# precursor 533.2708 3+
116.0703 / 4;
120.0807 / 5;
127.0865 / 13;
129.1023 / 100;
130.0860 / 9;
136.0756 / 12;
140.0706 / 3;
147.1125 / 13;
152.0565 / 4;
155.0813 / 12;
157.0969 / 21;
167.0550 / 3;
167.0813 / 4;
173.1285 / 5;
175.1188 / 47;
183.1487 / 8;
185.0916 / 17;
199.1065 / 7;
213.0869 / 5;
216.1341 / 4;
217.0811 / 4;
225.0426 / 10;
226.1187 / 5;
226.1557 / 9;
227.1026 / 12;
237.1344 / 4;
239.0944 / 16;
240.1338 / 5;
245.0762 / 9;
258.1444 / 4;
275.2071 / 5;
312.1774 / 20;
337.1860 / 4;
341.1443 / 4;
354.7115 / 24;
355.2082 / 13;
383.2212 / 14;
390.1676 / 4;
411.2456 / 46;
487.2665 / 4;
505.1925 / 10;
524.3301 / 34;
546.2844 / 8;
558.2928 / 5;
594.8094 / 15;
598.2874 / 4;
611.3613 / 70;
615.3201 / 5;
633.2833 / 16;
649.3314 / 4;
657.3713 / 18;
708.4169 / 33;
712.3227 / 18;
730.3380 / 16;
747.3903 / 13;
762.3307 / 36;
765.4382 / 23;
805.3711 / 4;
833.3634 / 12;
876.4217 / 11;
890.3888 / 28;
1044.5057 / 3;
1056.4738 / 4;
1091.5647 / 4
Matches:
* KPEYDEAGPSIVHR [0.99]
Theoretical neutral mass: 1596.7896 Da
Share of listed intensity explained: 61%
Explained peaks: 611.3613: y(5); 175.1188: y(1); 411.2456: y(3); 762.3307: b(6); 524.3301: y(4); 708.4169: y(6); 890.3888: b(8); 354.7115: y(6) 2+; 765.4382: y(7); 157.0969: int PS-CO; 312.1774: y(2); 185.0916: int PS; 633.2833: b(5); 383.2212: y(7) 2+; 127.0865: int GP-CO; 155.0813: int GP; 136.0756: imm Y; 833.3634: b(7); 227.1026: int PE; 505.1925: int PEYD; 245.0762: int DE; 226.1557: b(2); 199.1065: int PE-CO; 226.1187: int AGP; 337.1860: b(3)-H2O; 805.3711: a(7); 167.0813: int PS-H2O; 237.1344: int VH; 390.1676: int PEY; 217.0811: int DE-CO

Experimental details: Source organism: Homo sapiens. Sample details: material: saphenous vein tissue; clinical group: varicose vein; extract: 0.5 M NaCl extract. Dissociation method: HCD.